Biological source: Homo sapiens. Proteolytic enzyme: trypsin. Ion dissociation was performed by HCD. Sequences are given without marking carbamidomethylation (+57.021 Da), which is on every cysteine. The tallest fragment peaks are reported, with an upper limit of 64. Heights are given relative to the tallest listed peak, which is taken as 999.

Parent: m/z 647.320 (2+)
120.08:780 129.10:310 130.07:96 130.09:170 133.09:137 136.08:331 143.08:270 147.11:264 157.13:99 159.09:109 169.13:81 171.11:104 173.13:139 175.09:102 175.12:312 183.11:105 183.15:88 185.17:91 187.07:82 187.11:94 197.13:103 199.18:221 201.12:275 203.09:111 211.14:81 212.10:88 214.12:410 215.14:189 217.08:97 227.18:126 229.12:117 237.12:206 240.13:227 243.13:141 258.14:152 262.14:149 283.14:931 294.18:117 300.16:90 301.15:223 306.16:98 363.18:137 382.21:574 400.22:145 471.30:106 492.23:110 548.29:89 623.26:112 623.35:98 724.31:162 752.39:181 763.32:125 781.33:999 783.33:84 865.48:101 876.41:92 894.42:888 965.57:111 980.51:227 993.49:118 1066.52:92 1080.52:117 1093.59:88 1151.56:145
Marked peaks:
- y1+ +R, 175.12
- y3+ +MG, 363.18
- y4+ +E, 492.23
- y5+ +M, 623.26
- y6+ +T, 724.31
- y7+ +G, 781.33
- y8+ +L, 894.42
- y9+ +V, 993.49
- y10+ +S, 1080.52
- y11+ +A, 1151.56
- b1+ +(+43.01)-V, 143.08
- b2+ +A, 214.12
- b3+ +S, 301.15
- b4+ +V, 400.22
- y7-H2O+, 763.32
- y8-H2O+, 876.41
- b3-H2O+, 283.14
- b4-H2O+, 382.21
- int LG, 171.11
- int SV, 187.11
- int ASV-H2O, 240.13
- int ASV, 258.14
Best candidate: (+43.01)-VASVLGTMEMGR
Confidence: near certain
Molecular formula: C52H92N16O18S2
Calculated mass: 1292.6217 Da
Cleavages seen: 10 of 11
Protein match: Aflatoxin B1 aldehyde reductase member 2 (AKR7A2, O43488)
Organism: Homo sapiens
Precursor neutral mass: 1292.625 Da